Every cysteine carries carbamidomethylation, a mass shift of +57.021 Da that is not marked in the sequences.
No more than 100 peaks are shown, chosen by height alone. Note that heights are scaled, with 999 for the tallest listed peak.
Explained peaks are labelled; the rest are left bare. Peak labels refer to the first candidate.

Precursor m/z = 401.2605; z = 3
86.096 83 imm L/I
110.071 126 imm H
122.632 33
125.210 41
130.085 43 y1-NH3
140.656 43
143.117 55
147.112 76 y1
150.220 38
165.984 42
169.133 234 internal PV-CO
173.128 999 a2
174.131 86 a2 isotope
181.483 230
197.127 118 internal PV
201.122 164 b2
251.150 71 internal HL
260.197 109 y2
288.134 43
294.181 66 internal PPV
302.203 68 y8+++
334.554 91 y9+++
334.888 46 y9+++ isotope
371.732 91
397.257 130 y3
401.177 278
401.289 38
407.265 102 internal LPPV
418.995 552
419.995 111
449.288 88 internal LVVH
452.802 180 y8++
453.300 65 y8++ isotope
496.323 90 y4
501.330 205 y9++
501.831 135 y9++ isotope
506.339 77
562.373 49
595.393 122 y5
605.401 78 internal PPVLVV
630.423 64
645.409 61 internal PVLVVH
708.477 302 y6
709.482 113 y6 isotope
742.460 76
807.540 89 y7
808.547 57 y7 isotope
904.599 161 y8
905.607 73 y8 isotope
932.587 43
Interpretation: SLPPVLVVHLK, 0.99
Elemental formula: C58H100N14O13 | Error: +0.2 ppm | Intensity explained: 70% | Cleavages seen: 9 of 10 | Protein: Ubiquitin carboxyl-terminal hydrolase 15 (USP15, Q9Y4E8) | Location: 826-836 | Cleavage: one end was not made by the enzyme | Residues whose order the peaks leave open: S1-L2

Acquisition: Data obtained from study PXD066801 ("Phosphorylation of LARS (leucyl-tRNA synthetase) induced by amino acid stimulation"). The sample analysed here came from Homo sapiens. The study asks which post-translational modifications leucyl-tRNA synthetase (LARS) acquires when cells are stimulated with amino acids, linked to its lysosomal, mTORC1-activating role. FLAG-tagged LARS expressed in HEK293T cells was affinity-purified after 24 h amino acid starvation or after 1 h amino acid restimulation, and the LARS gel band was analysed for phosphorylation. Digested with trypsin. The instrument was Orbitrap Eclipse.